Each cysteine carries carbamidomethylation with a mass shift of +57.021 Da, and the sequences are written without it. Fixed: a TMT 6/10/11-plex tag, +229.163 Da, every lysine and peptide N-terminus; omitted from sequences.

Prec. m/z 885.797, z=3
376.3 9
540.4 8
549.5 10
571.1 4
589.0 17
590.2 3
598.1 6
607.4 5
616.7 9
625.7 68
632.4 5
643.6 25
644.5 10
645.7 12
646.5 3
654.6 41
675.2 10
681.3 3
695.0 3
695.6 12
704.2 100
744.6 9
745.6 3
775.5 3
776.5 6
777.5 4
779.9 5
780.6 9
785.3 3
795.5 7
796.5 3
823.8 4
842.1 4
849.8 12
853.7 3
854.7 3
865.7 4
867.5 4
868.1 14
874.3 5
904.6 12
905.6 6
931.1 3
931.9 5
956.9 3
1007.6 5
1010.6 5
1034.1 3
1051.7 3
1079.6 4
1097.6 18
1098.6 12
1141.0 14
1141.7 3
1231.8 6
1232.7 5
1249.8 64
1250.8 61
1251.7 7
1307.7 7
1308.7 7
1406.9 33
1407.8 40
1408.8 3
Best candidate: SDAEYTNSPLVPTFCTPGLK 99%
Mods: only the fixed ones
Formula: C113[13C]8H189N25[15N]2O37S
Calculated monoisotopic mass: 2654.3667 Da
Explained intensity: 72%
Backbone bonds with an ion: 11 of 19
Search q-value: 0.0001
Source protein: Spindle and kinetochore-associated protein 3 (SKA3, Q8IX90)
Residues: 276-295
Protein's organism: Homo sapiens
Peak identities:
y1 376.3
y4 643.6
y5 744.6
y6 904.6
y7 1051.7
y9 1249.8
y9(2+) 625.7
y10(2+) 675.2
y13(2+) 823.8
y15(2+) 931.1
b4 632.4
b5 795.5
b7 1010.6
b8 1097.6
b8(2+) 549.5
b10 1307.7
b10(2+) 654.6
b11 1406.9
b11(2+) 704.2
b19(2+) 1141.0
y9-H2O 1231.8
b8-H2O 1079.6
b10-H2O(2+) 645.7
b11-H2O(2+) 695.0
y4+i 644.5
y5+i 745.6
b5+i 796.5
y6+i 905.6
b8+i 1098.6
y9+i 1250.8
b10+i 1308.7

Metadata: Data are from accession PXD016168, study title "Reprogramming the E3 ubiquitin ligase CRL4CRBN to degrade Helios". Species: Homo sapiens. Conditions of this sample: run type: fraction series; strain: Jurkat; material: cells; health: T-cell acute lymphoblastic leukemia cell line; time: 4 hours; tmt channels: vehicle (DMSO) x3, ALV1 1 µM, ALV2 1 µM; fraction: 17. The digestion used trypsin. The mass spectrometer used was Orbitrap Fusion Lumos, with CID as the fragmentation method. Fragments were measured at unit resolution, so match them within 0.5 m/z.